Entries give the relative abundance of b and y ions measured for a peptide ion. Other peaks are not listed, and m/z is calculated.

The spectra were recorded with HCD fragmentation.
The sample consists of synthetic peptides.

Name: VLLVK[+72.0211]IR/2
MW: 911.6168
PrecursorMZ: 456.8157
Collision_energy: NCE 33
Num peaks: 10
175.1190 136 y1
213.1598 293 b2
288.2030 53 y2
294.1974 15 y4++
326.2438 28 b3
350.7394 17 y5++
488.3191 264 y3
587.3875 431 y4
700.4716 999 y5
813.5557 187 y6

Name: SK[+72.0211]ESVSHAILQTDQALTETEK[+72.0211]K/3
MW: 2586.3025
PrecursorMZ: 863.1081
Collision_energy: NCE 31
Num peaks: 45
147.1128 300 y1
209.1026 30 b3++
288.1554 999 b2
289.1632 257 y4++
347.2289 580 y2
414.1983 131 b7++
417.1980 380 b3
449.7169 304 b8++
460.7504 40 y7++
476.2715 245 y3
504.2300 151 b4
506.2589 110 b9++
562.8010 97 b10++
577.3192 853 y4
603.2985 144 b5
626.8303 74 b11++
668.3356 37 y11++
677.3541 112 b12++
706.3618 395 y5
732.3648 42 y12++
734.8676 146 b13++
788.9069 28 y13++
807.4094 837 y6
827.3893 140 b7
834.4154 143 b15++
898.4265 611 b8
920.4935 649 y7
991.5306 608 y8
993.0129 12 y17++
1011.5106 761 b9
1119.5892 125 y9
1121.0477 39 b20++
1124.5946 445 b10
1150.5845 41 y20++
1234.6161 174 y10
1250.6425 4 y21++
1252.6532 187 b11
1335.6638 186 y11
1353.7009 30 b12
1463.7224 54 y12
1468.7278 113 b13
1576.8065 9 y13
1667.8235 29 b15
1689.8905 10 y14
1760.9276 19 y15

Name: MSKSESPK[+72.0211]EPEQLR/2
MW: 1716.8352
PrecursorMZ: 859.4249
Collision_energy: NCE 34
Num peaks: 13
175.1190 157 y1
288.2030 71 y2
416.2616 72 y3
486.2614 23 y7++
534.7878 231 y8++
578.3038 48 y9++
642.3569 960 y5
771.3995 260 y6
971.5156 73 y7
1068.5684 999 y8
1155.6005 572 y9
1284.6431 171 y10
1371.6750 262 y11